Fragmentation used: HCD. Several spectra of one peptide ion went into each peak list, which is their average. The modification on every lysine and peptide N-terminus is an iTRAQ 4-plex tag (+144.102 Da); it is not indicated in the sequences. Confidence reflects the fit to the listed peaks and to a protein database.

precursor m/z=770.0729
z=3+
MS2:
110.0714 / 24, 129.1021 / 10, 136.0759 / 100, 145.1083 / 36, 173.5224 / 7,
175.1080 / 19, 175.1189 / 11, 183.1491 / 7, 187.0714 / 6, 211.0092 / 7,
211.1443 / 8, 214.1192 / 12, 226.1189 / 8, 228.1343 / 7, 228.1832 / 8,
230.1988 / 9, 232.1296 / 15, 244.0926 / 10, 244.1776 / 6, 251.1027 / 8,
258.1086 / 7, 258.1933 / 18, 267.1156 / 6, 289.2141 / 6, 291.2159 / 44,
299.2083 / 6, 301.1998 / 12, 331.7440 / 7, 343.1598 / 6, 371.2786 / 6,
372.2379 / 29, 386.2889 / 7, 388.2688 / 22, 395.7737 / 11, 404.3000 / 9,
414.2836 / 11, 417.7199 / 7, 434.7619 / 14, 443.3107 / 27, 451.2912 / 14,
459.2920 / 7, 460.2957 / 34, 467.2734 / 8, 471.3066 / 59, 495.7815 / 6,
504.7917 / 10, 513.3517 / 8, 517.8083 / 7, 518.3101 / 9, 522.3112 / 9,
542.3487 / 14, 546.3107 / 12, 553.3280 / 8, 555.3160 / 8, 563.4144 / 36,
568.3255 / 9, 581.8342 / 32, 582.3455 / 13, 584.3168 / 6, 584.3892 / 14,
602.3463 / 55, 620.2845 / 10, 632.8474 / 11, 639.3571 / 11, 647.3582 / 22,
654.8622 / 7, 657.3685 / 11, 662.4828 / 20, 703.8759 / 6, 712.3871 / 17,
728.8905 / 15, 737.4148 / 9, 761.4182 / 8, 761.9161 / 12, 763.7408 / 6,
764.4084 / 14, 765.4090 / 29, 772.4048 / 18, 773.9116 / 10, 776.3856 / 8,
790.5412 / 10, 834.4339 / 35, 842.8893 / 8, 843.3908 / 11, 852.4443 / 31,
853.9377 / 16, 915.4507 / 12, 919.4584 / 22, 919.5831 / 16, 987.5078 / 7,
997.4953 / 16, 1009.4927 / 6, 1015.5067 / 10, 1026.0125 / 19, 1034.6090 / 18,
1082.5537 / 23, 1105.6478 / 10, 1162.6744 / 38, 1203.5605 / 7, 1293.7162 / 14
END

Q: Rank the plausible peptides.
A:
#1 LGGVMYSYMGADEQVKK	firm

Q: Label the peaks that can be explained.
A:
136.0759 immonium Y
145.1083 cleaved tag
187.0714 int. AD
214.1192 int. GGV
228.1343 int. QV
230.1988 a1
244.0926 int. GAD
251.1027 int. YS
258.1086 int. EQ
258.1933 b1
291.2159 y1
331.7440 y3++
372.2379 b3
395.7737 y4++
443.3107 a4
451.2912 y5-H2O++
460.2957 y5++
471.3066 b4
517.8083 y6++
518.3101 y6++ isotope
553.3280 y7++
563.4144 y2
581.8342 y8++
582.3455 y8++ isotope
602.3463 b5
647.3582 y9++
662.4828 y3
728.8905 y10++
737.4148 a6
765.4090 b6
772.4048 y11++
790.5412 y4
834.4339 b7-H2O
852.4443 b7
853.9377 y12++
919.4584 y13++
919.5831 y5
987.5078 a8
997.4953 y15++
1015.5067 b8
1026.0125 y16++
1034.6090 y6
1105.6478 y7
1162.6744 y8
1203.5605 b10
1293.7162 y9